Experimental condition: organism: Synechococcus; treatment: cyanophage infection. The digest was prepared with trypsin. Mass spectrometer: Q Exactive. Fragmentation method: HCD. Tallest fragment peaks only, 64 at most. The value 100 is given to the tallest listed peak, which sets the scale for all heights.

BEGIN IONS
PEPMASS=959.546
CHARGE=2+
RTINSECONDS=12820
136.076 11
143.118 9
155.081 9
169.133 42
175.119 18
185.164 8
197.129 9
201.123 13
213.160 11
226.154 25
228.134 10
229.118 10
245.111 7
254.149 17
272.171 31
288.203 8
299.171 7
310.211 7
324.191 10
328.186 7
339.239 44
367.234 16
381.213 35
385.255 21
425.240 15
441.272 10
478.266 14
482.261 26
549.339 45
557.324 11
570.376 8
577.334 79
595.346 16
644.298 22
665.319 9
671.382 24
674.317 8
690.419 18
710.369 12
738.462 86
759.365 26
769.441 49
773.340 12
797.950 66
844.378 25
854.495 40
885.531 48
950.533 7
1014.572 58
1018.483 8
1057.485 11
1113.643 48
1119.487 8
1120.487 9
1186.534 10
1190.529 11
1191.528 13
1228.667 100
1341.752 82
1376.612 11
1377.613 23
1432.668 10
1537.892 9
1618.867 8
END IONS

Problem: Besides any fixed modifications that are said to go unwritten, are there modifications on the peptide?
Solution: Yes, the peptide has cyclisation to pyroglutamate on the N-terminus.

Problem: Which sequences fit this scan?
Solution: (pyro)-QVIGPVLDVEFPAGKLPR
How sure: very high, 99%
Also possible: n/a

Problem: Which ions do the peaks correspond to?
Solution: int. GP at 155.081; int. PV-CO at 169.133; y1 at 175.119; int. VI-CO at 185.164; int. PV at 197.129; int. LD-CO at 201.123; int. VI at 213.160; int. LD at 229.118; int. GPV at 254.149; y2 at 272.171; int. PVL at 310.211; b3 at 324.191; int. VLD at 328.186; int. KLP at 339.239; int. VIGP at 367.234; b4 at 381.213; y3 at 385.255; int. PVLD at 425.240; b5 at 478.266; a6 at 549.339; y10²⁺ at 557.324; y5 at 570.376; b6 at 577.334; y12²⁺ at 671.382; b7 at 690.419; y7 at 738.462; y14²⁺ at 769.441; y15²⁺ at 797.950; y16²⁺ at 854.495; y8 at 885.531; precursor-H2O²⁺ at 950.533; y9 at 1014.572; y10 at 1113.643; y11 at 1228.667; y12 at 1341.752

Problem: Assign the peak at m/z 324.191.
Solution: The ion at m/z 324.191 is b3, corresponding to the first 3 residues (QVI), charge 1+.

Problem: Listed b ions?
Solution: b3, b4, b5, b6 and b7.

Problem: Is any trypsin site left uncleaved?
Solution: 1 missed, following K15.